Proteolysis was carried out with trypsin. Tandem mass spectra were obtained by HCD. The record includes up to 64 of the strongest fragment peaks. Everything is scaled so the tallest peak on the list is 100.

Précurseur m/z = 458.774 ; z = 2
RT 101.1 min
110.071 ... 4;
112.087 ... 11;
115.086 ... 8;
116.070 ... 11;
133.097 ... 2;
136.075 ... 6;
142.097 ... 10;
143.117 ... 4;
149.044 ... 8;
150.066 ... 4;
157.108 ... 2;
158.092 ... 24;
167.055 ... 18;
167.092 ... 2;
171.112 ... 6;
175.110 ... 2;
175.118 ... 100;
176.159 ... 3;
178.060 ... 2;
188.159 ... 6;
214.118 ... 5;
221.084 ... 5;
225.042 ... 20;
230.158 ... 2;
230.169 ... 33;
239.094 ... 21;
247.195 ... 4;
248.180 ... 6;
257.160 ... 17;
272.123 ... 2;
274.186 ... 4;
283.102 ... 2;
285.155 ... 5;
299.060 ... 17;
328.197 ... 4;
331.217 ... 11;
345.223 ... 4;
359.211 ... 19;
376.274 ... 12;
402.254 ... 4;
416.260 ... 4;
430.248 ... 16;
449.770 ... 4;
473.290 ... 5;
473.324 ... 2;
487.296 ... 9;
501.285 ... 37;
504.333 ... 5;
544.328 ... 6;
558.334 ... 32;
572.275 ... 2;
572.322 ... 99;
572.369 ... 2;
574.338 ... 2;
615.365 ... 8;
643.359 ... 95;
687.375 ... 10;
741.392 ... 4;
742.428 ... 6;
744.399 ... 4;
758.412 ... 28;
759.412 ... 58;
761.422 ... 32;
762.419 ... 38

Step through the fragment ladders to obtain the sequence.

For precursor m/z 458.774 and charge 2+: neutral mass 915.533 Da.

y ladder as read from the C-terminus, with water plus a proton (19.018) as the base:
y1 175.118: +156.100 = R
y2 274.186: +99.068 = V
y3 345.223: +71.037 = A
y4 416.260: +71.037 = A
y5 487.296: +71.036 = A
y6 558.334: +71.038 = A
MH+ exceeds the last y ion by 358.21, corresponding to E with the terminal +229.16

b ions in order from the N-terminus, measured from a proton (1.007):
b1 359.211: +358.204 = E with the terminal +229.16
b2 430.248: +71.037 = A
b3 501.285: +71.037 = A
b4 572.322: +71.037 = A
b5 643.359: +71.037 = A
b6 742.428: +99.069 = V
Beyond the last b ion, up to the whole peptide (MH+, less water): 156.10 = R

Match: [+229.1629]-EAAAAVR, calculated mass 915.534 Da.

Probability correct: 99%
Peaks accounted for:
175.118	y(1)
274.186	y(2)
345.223	y(3)
416.260	y(4)
487.296	y(5)
558.334	y(6)
359.211	b(1)
430.248	b(2)
501.285	b(3)
572.322	b(4)
643.359	b(5)
742.428	b(6)
157.108	y(1)-H2O
158.092	y(1)-NH3
257.160	y(2)-NH3
328.197	y(3)-NH3
331.217	a(1)
402.254	a(2)
473.290	a(3)
544.328	a(4)
615.365	a(5)
449.770	prec-H2O++
143.117	int(AV-CO)
171.112	int(AV)
214.118	int(AAA)
285.155	int(AAAA)
112.087	imm(R-NH3)
230.169	intact tag